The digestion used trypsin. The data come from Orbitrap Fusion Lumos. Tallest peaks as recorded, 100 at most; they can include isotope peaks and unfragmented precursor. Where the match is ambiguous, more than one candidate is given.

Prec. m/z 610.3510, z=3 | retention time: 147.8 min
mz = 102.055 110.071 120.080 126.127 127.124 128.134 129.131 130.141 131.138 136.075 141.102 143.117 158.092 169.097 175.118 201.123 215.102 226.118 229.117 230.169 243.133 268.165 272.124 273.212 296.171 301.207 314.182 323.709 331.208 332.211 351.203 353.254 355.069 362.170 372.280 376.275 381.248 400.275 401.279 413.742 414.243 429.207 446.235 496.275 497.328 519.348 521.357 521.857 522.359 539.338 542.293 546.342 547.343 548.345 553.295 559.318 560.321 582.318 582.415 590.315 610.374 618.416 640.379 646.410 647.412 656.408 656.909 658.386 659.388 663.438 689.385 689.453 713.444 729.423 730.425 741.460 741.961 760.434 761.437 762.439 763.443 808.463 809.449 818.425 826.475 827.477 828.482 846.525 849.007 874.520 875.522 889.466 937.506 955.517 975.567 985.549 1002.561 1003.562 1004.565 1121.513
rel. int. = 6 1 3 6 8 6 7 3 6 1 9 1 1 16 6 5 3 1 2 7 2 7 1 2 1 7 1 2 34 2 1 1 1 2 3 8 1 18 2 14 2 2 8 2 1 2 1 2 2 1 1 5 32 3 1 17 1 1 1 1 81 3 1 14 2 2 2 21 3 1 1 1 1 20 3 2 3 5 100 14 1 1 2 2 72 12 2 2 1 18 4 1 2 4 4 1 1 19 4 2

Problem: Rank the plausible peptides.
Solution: {"[TMT6plex]-AVFVDLEPAVIDGVR": 0.99}

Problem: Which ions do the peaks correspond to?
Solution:
102.055  imm E
120.080  imm F
126.127  tag reporter
127.124  tag reporter
128.134  tag reporter
129.131  tag reporter
130.141  tag reporter
131.138  tag reporter
141.102  internal-PA-CO
158.092  y1-NH3
169.097  internal-PA
175.118  y1
201.123  internal-DL-CO
215.102  internal-VD
229.117  internal-DL
230.169  cleaved tag
243.133  internal-LE
268.165  internal-PAV
272.124  internal-DGV
273.212  a1
301.207  b1
314.182  y3-NH3
331.208  y3
332.211  y3 13C
362.170  internal-FVD
372.280  a2
381.248  internal-PAVI
400.275  b2
401.279  b2 13C
413.742  y8++
414.243  y8++ 13C
429.207  y4-NH3
446.235  y4
496.275  internal-PAVID
519.348  a3
542.293  y5-NH3
547.343  b3
548.345  b3 13C
553.295  internal-PAVIDG
559.318  y5
560.321  y5 13C
618.416  a4
640.379  y6-H2O
646.410  b4
647.412  b4 13C
658.386  y6
659.388  y6 13C
729.423  y7
730.425  y7 13C
761.437  b5
762.439  b5 13C
763.443  b5 13C2
808.463  y8-H2O
809.449  y8-NH3
826.475  y8
827.477  y8 13C
828.482  y8 13C2
846.525  a6
874.520  b6
875.522  b6 13C
937.506  y9-H2O
955.517  y9
975.567  a7
985.549  b7-H2O
1003.562  b7
1004.565  b7 13C

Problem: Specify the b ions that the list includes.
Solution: b1, b2, b3, b4, b5, b6 and b7.

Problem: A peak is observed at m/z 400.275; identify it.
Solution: The ion at m/z 400.275 is b2, corresponding to the first 2 residues (AV), charge 1+.